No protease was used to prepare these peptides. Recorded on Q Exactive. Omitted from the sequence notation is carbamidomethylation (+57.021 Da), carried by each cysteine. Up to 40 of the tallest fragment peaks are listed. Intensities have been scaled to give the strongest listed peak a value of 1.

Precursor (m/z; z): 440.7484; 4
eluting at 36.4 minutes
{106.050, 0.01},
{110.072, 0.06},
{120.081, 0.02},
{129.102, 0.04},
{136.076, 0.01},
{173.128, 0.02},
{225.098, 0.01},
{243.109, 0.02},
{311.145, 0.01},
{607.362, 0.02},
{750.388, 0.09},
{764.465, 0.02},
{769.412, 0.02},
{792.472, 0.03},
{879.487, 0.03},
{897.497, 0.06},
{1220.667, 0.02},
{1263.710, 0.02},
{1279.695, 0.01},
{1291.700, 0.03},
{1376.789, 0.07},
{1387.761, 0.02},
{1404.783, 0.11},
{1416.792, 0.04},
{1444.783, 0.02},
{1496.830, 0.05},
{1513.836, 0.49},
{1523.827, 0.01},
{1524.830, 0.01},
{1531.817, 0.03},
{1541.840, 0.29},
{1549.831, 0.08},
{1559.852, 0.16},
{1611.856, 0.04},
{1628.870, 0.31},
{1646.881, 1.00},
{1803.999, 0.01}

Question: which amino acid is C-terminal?
S = serine.

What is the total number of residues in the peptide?
A total of 15 residues.

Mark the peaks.
106.050 -> y1+, 110.072 -> imm H, 225.098 -> y2-H2O+, 243.109 -> y2+, 769.412 -> y6+, 879.487 -> y7-H2O+, 897.497 -> y7+, 1279.695 -> y11+, 1376.789 -> a12+, 1387.761 -> b12-NH3+, 1404.783 -> b12+, 1531.817 -> y13-H2O+, 1549.831 -> y13+, 1628.870 -> y14-H2O+, 1646.881 -> y14+

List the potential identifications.
IPNRGPLDKWRALHS 98%

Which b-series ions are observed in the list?
b12.

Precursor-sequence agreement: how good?
Expected m/z 440.7483; deviation +0.2 ppm.

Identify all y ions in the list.
y1, y2, y6, y7, y11, y13 and y14.